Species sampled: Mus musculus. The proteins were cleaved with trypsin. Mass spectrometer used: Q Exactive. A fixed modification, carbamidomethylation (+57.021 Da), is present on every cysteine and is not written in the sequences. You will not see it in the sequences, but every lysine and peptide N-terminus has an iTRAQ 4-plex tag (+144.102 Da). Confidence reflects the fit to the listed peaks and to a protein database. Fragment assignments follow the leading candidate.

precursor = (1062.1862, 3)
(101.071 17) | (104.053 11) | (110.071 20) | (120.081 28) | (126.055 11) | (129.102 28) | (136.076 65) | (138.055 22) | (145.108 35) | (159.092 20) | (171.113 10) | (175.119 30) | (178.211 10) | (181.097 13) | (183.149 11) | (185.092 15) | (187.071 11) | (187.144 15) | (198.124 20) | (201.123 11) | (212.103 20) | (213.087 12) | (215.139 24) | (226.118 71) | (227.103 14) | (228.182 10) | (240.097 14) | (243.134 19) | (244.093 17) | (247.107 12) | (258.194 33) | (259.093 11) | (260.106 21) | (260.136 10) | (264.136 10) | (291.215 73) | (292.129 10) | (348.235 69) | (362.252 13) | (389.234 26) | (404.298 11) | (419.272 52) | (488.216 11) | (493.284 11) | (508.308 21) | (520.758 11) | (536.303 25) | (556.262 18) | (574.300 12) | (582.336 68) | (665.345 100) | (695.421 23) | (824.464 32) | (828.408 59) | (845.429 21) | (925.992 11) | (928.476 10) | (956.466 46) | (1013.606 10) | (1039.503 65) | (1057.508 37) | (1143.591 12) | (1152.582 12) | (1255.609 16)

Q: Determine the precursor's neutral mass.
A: The calculation (m/z − 1.00728) × 3 returns 3183.537 Da.

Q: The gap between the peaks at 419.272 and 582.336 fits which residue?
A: Peak-to-peak difference 163.064; matches tyrosine (Y), residue mass 163.063.

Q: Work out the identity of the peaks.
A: 291.215 y1 +K, 348.235 y2 +G, 419.272 y3 +A, 582.336 y4 +Y, 695.421 y5 +I, 824.464 y6 +E, 1255.609 y10, 258.194 b1 +L, 389.234 b2 +M, 536.303 b3 +F, 665.345 b4 +E, 828.408 b5 +Y, 956.466 b6 +Q, 1057.508 b7 +T, 1039.503 b7-H2O, 1152.582 b8-H2O, 508.308 a3, 928.476 a6, 187.071 internal GE, 187.144 internal TL-CO, 198.124 internal PQ-CO, 215.139 internal TL, 226.118 internal PQ, 227.103 internal EP, 243.134 internal LE, 244.093 internal EN, 259.093 internal EE, 264.136 internal YQ-CO, 292.129 internal YQ, 488.216 internal NMEI, 101.071 imm Q, 104.053 imm M, 120.081 imm F, 136.076 imm Y, 145.108 tag ion

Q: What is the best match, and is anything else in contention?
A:
#1 LMFEYQTLLEEPQYGENMEIYAGK, confident

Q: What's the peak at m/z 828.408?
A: Ion b5 is the peak at m/z 828.408: the first 5 residues (LMFEY), charge 1+.

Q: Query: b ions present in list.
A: b1, b2, b3, b4, b5, b6 and b7.

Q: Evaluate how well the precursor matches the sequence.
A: With a calculated m/z of 1062.1869, the error comes to -0.6 ppm.